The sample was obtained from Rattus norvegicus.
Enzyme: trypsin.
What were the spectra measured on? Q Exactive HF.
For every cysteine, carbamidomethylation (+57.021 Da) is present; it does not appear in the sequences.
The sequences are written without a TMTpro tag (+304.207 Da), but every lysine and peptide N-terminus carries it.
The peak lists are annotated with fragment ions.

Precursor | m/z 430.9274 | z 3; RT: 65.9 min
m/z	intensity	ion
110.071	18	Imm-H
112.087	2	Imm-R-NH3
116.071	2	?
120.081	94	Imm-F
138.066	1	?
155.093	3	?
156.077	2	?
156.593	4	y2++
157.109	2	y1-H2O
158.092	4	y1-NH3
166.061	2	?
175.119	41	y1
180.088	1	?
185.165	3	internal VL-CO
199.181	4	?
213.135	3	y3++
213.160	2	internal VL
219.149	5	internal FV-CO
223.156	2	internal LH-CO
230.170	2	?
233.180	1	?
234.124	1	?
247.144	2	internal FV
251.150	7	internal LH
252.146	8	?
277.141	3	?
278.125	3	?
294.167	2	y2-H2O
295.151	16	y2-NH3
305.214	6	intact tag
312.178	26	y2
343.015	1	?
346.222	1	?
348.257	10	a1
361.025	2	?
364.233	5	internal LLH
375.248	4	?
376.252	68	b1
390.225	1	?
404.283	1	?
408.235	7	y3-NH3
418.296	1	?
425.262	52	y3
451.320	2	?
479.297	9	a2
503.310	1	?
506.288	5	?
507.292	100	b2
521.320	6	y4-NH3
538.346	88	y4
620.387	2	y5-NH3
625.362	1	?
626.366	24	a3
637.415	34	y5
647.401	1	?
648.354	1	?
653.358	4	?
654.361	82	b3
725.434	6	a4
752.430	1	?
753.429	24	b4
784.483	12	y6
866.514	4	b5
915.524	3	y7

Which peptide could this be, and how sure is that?
AMFVLLHR
Conf.: firm, 99%
Alternatives: none found

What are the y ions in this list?
y1, y2, y3, y4, y5, y6 and y7.

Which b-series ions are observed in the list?
b1, b2, b3, b4 and b5.

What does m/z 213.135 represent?
m/z: 213.135 | Ion: y3++ | Description: the last 3 residues (LHR), charge 2+